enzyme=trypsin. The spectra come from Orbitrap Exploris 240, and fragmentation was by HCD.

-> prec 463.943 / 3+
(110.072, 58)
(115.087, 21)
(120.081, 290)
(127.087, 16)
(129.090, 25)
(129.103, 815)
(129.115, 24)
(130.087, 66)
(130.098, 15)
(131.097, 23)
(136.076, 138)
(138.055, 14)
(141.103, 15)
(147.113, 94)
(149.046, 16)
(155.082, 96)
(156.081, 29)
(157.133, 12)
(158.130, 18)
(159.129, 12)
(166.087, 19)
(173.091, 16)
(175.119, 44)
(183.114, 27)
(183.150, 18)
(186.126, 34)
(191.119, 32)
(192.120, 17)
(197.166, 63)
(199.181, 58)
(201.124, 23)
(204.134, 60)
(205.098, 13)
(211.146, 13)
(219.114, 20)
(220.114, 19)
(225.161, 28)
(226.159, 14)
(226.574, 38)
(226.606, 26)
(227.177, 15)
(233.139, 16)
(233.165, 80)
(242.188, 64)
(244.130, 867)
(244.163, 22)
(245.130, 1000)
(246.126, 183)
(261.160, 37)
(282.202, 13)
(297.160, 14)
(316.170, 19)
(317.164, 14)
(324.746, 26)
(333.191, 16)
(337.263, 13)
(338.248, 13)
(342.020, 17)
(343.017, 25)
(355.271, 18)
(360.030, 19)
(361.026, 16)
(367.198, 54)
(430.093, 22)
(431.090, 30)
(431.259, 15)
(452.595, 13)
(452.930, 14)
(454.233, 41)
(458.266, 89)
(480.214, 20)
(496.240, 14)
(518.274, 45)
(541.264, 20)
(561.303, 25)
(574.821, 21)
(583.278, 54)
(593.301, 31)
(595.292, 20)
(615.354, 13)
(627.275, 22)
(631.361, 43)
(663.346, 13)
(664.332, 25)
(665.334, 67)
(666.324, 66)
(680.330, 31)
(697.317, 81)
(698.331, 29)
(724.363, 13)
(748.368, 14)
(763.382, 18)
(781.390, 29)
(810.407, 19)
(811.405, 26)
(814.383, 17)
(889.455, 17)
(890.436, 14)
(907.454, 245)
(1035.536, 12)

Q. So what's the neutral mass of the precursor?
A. Neutral mass: 1388.807 Da; formula: (m/z − 1.00728) × 3.

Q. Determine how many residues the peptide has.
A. Length: 12 residues.

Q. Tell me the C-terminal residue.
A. Lysine (K).

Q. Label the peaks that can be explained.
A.
y1+ 147.113
y2+ 204.134
y3+ 367.198
y4+ 496.240
y5+ 583.278
y6+ 697.317
y7+ 810.407
y8+ 907.454
y8++ 454.233
y9++ 518.274
y10++ 574.821
y11++ 631.361
b2+ 242.188
b3+ 355.271
y1-H2O+ 129.103
y1-NH3+ 130.087
y2-H2O+ 186.126
y8-NH3+ 890.436
b2-NH3+ 225.161
b3-H2O+ 337.263
b3-NH3+ 338.248
b5-NH3++ 282.202
prec-NH3+++ 458.266
internal-PLNSE 541.264
Y immonium 136.076

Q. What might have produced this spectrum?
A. KLLKPLNSEYGK, confident

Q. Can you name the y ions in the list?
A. y1, y2, y3, y4, y5, y6, y7, y8, y9, y10 and y11.

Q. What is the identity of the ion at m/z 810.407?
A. Assignment for m/z 810.407: y7+, i.e. the last 7 residues (LNSEYGK), charge 1+.

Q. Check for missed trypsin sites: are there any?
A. Missed after K1; count 1.

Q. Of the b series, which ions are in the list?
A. b2 and b3.